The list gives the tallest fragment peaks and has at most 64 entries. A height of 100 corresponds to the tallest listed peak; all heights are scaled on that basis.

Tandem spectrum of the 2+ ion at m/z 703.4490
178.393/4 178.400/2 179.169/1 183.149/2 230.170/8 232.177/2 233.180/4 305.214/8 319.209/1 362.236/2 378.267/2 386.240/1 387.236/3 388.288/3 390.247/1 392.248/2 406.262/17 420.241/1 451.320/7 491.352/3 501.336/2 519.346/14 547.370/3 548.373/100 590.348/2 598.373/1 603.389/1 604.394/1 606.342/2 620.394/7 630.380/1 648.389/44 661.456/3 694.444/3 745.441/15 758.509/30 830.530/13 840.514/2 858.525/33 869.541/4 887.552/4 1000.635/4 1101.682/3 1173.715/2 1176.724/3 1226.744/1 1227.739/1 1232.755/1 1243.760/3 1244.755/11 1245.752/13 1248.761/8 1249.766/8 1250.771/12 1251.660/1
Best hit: [TMTpro]-TLEPIPK[TMTpro]
Confidence: 0.99
Next best: none close
Modifications: a TMTpro tag on the N-terminus and a TMTpro tag on K7; Elemental formula: C53[13C]14H114N10[15N]4O17; Calculated monoisotopic mass: 1404.8837 Da; Precursor error: -0.2 ppm; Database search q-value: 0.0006; Source protein: Ribosome-associated complex subunit SSZ1 (SSZ1, P38788); Organism: Saccharomyces cerevisiae; Precursor neutral mass: 1404.883 Da; Order not fixed by the main ion series: none
Peak labels: 305.214 intact tag | 378.267 a(1) | 406.262 b(1) | 451.320 y(1) | 491.352 a(2) | 501.336 b(2)-H2O | 519.346 b(2) | 548.373 y(2) | 620.394 a(3) | 630.380 b(3)-H2O | 648.389 b(3) | 661.456 y(3) | 694.444 prec-H2O++ | 745.441 b(4) | 758.509 y(4) | 830.530 a(5) | 840.514 b(5)-H2O | 858.525 b(5) | 869.541 y(5)-H2O | 887.552 y(5) | 1000.635 y(6)

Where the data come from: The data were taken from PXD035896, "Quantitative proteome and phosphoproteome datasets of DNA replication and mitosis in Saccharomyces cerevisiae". The sample analysed here came from Saccharomyces cerevisiae. Experimental condition: strain: W303; material: cells; genotype: wild type; medium: YEPD (yeast extract, peptone, glucose); method: TMT isobaric labelling. The peptides come from proteins digested with trypsin. How were the ions fragmented? By HCD.